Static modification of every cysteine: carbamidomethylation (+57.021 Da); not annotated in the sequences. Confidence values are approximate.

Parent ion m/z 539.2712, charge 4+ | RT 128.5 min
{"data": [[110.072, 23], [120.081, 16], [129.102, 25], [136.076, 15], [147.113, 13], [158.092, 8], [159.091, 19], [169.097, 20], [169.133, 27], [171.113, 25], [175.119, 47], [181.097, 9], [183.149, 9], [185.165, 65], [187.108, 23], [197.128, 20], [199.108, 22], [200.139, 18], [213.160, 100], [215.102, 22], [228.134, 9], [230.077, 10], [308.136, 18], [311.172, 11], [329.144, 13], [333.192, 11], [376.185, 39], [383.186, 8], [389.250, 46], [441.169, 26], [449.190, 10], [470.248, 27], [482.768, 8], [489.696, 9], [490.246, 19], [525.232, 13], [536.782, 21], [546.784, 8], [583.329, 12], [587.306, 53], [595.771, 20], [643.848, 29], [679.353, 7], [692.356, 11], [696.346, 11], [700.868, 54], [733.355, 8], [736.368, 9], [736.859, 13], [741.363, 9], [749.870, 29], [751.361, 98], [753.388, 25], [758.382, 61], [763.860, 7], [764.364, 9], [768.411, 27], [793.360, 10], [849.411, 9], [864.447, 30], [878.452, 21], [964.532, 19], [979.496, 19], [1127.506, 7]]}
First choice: HSSHPS(ph)PAPVLPVNALGHTR
Confidence in the match: confident
Chemical formula: C91H145N30O29P
Calculated monoisotopic mass: 2153.0531 Da
Mass error: +1.2 ppm
Bonds covered: 8 of 19
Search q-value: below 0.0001
Protein match: Autism susceptibility gene 2 protein (AUTS2, Q8WXX7)
Location: 851-870
Protein's organism: Homo sapiens
Order not shown by the fragments: H1-H4, P5-A8, V10-L11, P12-V13, N14-A15, G17-T19
Fragment annotation:
mz,ion
175.119,y1
470.248,y4
583.329,y5
768.411,y7
964.532,y9
482.768,y9(2+)
449.190,b4
441.169,b8(2+)
489.696,b9(2+)
595.771,b11(2+)
158.092,y1-NH3
308.136,b6-H3PO4(2+)
490.246,b10-H3PO4(2+)
546.784,b11-H3PO4(2+)
110.072,imm. H

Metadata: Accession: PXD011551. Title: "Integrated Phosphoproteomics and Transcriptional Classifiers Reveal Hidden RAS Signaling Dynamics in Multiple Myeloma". In terms of species, the sample is from Homo sapiens. Experimental condition: health: multiple myeloma; strain: MM.1S; extract: phosphopeptide enrichment (Fe3+-IMAC). Proteins were cut into peptides with trypsin. MS instrument: Q Exactive Plus | fragmentation: HCD.